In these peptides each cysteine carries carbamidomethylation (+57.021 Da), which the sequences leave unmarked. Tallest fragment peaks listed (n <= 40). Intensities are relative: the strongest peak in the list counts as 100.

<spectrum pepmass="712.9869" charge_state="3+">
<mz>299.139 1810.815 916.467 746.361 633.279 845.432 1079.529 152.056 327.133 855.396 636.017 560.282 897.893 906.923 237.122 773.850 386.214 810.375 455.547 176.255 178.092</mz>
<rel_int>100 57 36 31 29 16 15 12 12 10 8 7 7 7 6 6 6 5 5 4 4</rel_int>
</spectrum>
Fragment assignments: 299.139 a2 | 327.133 b2 | 386.214 y3 | 633.279 y5 | 746.361 y6 | 773.850 y13(2+) | 845.432 y7 | 855.396 y14(2+) | 916.467 y8 | 1079.529 y9 | 1810.815 y15
Peptide: YYTYDNTHYAVISCPRN
Reliability: 0.99
Mods: only the fixed ones
Formula: C95H133N25O30S
Theoretical neutral mass: 2135.9371 Da
Mass error: +0.8 ppm
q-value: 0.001
Protein's organism: Caenorhabditis elegans
Peptide ends: one end was not made by the enzyme

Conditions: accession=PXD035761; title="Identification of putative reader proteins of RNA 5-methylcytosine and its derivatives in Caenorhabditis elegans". The sample was obtained from Caenorhabditis elegans. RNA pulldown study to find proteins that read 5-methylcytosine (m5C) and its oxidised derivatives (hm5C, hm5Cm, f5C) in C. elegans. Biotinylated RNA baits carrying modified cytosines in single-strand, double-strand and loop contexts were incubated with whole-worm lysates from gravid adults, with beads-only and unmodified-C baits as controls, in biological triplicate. Sample conditions: material: whole worm lysate, RNA bait pulldown; time: gravid adult; medium: NGM plates with E. coli HB101. Enzyme used for proteolysis: trypsin. MS used: Q Exactive. Charge deconvolution was applied to those fragments whose charge was readable.